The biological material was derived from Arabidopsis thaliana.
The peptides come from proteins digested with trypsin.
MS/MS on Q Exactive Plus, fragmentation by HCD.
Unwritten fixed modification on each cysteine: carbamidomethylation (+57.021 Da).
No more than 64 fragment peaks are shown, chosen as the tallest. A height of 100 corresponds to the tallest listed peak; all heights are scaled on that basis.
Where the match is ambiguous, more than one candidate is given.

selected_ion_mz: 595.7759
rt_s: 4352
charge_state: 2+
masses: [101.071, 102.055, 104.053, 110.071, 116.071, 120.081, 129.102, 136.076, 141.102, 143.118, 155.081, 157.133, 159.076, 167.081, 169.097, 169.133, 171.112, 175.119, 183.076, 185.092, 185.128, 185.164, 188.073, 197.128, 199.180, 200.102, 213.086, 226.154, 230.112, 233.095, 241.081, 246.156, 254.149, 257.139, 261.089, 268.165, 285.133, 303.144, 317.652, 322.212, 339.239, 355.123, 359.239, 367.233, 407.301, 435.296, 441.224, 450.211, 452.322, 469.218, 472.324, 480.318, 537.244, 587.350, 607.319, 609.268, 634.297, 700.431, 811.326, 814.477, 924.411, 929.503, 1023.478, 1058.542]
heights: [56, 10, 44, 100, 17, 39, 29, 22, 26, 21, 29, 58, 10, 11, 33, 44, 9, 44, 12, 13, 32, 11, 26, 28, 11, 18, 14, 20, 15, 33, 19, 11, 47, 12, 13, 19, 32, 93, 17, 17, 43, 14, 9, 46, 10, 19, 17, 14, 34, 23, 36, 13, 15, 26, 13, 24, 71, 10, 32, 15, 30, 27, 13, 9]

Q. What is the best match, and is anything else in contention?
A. LAQEDPSFHF
Confidence: firm
Alternative assignments: none in contention

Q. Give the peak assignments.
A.
* 303.144 = y2
* 450.211 = y3
* 537.244 = y4
* 634.297 = y5
* 317.652 = y5^2
* 185.128 = b2
* 285.133 = y2-18
* 157.133 = a2
* 469.218 = int PSFH
* 101.071 = imm. Q
* 102.055 = imm. E
* 110.071 = imm. H
* 120.081 = imm. F

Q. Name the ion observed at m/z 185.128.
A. m/z 185.128 corresponds to b2, i.e. the first 2 residues (LA), charge 1+.

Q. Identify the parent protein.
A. Elongation factor G, chloroplastic (CPEFG, Q9SI75), residues 517 to 526 (shared; other genes: 3).

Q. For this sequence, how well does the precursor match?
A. By calculation the m/z is 595.7775, which means an error of -2.6 ppm.

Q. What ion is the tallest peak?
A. m/z 110.071 is assigned as imm. H, that is, the immonium ion of histidine.